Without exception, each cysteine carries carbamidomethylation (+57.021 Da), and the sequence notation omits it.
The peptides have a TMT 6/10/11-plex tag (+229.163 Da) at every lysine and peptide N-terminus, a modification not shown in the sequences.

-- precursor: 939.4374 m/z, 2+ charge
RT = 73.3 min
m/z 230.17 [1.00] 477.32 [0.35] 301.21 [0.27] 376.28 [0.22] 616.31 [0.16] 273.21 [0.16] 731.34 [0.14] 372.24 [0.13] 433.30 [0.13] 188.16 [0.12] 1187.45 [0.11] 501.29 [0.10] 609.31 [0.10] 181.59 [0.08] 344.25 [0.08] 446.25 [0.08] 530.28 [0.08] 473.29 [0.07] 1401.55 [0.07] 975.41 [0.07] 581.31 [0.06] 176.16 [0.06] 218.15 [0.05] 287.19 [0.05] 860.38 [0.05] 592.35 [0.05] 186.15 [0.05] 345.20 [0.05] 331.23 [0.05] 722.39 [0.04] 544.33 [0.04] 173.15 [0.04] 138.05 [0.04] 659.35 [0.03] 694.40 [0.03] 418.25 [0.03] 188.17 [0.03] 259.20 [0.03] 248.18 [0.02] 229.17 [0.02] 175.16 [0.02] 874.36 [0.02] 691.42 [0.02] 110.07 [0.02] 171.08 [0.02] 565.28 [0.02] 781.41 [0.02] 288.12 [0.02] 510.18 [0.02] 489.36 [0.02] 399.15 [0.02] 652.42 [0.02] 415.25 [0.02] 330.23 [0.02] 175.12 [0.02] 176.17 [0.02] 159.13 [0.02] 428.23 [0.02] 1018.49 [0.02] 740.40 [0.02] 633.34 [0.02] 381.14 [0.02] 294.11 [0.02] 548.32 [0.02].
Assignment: AAEDDEDD[-18.0106]DVDTK, 0.45; else AAEDDEDDD[-18.0106]VDTK, 0.45
Same sequence; the site is what is uncertain.
Assignments for the leading candidate: [(376.28, "y1+"), (477.32, "y2+"), (592.35, "y3+"), (691.42, "y4+"), (1018.49, "y7+"), (301.21, "b1+"), (372.24, "b2+"), (501.29, "b3+"), (616.31, "b4+"), (731.34, "b5+"), (860.38, "b6+"), (975.41, "b7+"), (1187.45, "b9+"), (1401.55, "b11+"), (273.21, "a1+"), (344.25, "a2+"), (473.29, "a3+"), (230.17, "intact tag")]

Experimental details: Source organism: Sus scrofa domesticus. The sample: material: lung tissue; tmt mix: control and hydrogen sulfide inhalation lung samples; fraction: fraction 4. The sample was digested using trypsin. Precursors were fragmented using HCD; instrument: Orbitrap Fusion Lumos.